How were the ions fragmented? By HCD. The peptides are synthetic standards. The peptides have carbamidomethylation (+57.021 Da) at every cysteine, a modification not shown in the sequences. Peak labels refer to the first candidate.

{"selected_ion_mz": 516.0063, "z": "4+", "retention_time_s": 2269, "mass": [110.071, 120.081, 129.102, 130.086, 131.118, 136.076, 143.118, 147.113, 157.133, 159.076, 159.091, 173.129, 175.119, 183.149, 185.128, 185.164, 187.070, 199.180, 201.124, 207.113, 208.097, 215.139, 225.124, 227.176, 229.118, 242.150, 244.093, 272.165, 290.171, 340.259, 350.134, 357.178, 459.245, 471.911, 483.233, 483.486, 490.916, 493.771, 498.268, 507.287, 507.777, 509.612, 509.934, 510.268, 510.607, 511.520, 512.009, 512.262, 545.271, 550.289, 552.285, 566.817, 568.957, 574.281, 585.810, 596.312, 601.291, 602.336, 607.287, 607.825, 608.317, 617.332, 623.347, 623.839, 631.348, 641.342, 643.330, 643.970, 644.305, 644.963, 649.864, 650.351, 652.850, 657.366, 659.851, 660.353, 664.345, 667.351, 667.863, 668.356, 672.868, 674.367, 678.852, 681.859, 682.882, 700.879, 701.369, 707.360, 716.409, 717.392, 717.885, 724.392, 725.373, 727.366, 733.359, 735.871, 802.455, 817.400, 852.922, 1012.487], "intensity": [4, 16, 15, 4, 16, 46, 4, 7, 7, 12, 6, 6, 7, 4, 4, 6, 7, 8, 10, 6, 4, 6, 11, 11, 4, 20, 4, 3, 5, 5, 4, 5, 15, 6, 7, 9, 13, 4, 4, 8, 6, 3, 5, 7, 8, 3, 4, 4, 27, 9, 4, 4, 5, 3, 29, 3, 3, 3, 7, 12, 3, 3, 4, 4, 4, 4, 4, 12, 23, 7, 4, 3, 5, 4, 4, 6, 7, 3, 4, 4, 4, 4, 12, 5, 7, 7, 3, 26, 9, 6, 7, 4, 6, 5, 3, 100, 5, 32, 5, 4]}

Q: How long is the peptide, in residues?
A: Length: 18 residues.

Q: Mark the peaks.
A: y(13)++ 735.871 | imm. Y 136.076 | y(14)++ 817.400 | y(10)++ 585.810 | y(14)+++ 545.271 | y(12)++ 707.360 | b(2) 242.150 | imm. F 120.081 | y(3) 459.245 | y(13)+++ 490.916 | y(11)++ 678.852 | DA-CO internal 159.076 | b(2)-NH3 225.124 | y(9)++ 550.289 | y(1) 175.119 | DA internal 187.070 | AL-CO internal 157.133 | y(16)+++ 607.287 | imm. W 159.091 | y(12)+++ 471.911 | y(13)-NH3++ 727.366 | y(15)+++ 568.957 | b(3) 357.178 | y(15)++ 852.922 | imm. H 110.071 | DAY internal 350.134 | QD internal 244.093 | AL internal 185.128 | y(4) 574.281

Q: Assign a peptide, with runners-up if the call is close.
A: LQDAYGGWANRALADHFR
Confidence: 0.99

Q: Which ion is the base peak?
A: The peak at m/z 735.871 is the ion y(13)++, which here means the last 13 residues (GGWANRALADHFR), charge 2+.